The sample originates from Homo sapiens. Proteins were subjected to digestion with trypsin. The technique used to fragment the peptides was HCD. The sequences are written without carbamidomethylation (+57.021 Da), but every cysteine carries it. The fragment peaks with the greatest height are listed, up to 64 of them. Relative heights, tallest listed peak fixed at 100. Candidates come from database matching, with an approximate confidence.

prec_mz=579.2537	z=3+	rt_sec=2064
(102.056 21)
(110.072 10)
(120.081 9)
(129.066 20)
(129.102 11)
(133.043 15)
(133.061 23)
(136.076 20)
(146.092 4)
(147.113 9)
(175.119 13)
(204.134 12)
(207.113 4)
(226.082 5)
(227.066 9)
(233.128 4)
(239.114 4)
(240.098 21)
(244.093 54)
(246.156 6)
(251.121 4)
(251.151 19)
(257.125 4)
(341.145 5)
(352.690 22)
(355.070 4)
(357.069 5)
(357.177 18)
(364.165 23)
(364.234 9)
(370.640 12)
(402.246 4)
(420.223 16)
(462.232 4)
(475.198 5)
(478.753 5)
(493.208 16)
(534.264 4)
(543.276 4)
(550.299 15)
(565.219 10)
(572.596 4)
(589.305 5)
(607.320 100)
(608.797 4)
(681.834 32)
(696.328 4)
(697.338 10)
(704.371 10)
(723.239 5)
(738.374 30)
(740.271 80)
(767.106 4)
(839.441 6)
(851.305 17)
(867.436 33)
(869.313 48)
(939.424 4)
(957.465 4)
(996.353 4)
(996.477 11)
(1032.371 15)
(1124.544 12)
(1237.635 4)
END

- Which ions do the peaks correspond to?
  102.056 -> imm. E; 110.072 -> imm. H; 129.102 -> y1-H2O; 133.043 -> imm. C(cam); 136.076 -> imm. Y; 147.113 -> y1; 204.134 -> y2; 226.082 -> int. GEG-H2O; 244.093 -> int. GEG; 251.151 -> b2; 341.145 -> int. GEGP; 352.690 -> b7++; 357.177 -> int. IGEG; 364.165 -> y3; 364.234 -> b3; 370.640 -> y6++; 475.198 -> y4-H2O; 493.208 -> y4; 550.299 -> b5; 565.219 -> y9++; 589.305 -> b6-H2O; 607.320 -> b6; 704.371 -> b7; 723.239 -> y6-NH3; 740.271 -> y6; 839.441 -> a8; 851.305 -> y7-H2O; 867.436 -> b8; 869.313 -> y7; 996.477 -> b9; 1032.371 -> y8

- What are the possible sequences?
  1) LHIGEGPYECSECGK 0.99